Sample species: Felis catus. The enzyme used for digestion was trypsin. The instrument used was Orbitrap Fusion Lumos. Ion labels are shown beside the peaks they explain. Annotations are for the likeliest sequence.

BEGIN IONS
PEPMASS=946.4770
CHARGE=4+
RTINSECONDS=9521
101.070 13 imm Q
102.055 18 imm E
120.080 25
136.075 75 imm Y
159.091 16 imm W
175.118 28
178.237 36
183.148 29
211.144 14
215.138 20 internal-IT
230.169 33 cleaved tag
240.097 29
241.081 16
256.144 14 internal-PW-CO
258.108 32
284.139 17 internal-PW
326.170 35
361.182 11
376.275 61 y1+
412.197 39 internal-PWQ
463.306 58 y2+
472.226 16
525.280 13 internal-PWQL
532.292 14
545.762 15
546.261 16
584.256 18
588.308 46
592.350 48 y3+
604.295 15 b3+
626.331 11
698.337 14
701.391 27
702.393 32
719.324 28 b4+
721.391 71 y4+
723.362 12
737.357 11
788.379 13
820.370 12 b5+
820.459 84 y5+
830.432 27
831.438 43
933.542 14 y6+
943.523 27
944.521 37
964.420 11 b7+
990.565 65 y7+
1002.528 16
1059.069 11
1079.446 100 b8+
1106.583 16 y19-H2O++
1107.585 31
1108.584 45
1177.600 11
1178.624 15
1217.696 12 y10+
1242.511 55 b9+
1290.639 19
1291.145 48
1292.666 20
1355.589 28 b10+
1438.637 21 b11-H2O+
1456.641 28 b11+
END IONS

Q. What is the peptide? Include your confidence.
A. (tmt)-MNEDTGSDYITPWQLSQVVDGGGIGIVEESK(tmt) [secure]

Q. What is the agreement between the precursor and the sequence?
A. Calculated m/z 946.4763 implies an error of +0.7 ppm.

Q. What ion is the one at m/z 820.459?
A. The signal at m/z 820.459 is annotated y5+: the last 5 residues (VEESK), charge 1+.